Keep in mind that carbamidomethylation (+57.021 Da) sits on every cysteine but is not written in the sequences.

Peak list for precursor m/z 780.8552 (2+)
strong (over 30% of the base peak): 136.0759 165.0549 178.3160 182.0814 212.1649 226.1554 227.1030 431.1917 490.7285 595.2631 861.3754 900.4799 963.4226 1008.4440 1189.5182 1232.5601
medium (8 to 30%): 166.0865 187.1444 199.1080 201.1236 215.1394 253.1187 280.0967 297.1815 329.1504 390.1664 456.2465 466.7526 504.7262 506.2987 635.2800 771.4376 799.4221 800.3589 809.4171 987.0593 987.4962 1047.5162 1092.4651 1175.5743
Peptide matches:
#1 (pyro)-QIFPEYKNNDFY	almost certain, 99%
Mods: cyclisation to pyroglutamate on the N-terminus; Error: +1.7 ppm; Backbone bonds with an ion: 6 of 11; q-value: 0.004; Species: Homo sapiens; Measured neutral mass: 1559.696 Da; Order not shown by the fragments: Q1-F3, K7-D10
Fragment assignments: 182.0814 is y1+ | 329.1504 is y2+ | 800.3589 is y6+ | 963.4226 is y7+ | 1092.4651 is y8+ | 1189.5182 is y9+ | 595.2631 is y9++ | 1232.5601 is b10+ | 390.1664 is int(PEY) | 136.0759 is Imm-Y

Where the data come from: Organism of origin: Homo sapiens. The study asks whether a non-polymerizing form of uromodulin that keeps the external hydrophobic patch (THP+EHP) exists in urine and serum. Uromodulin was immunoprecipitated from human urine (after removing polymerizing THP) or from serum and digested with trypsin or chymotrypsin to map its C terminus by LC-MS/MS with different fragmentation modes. Sample conditions: method: Orbitrap Fusion Lumos, chymotrypsin digest, EThcD. Digestion: chymotrypsin. Ion dissociation was performed by HCD.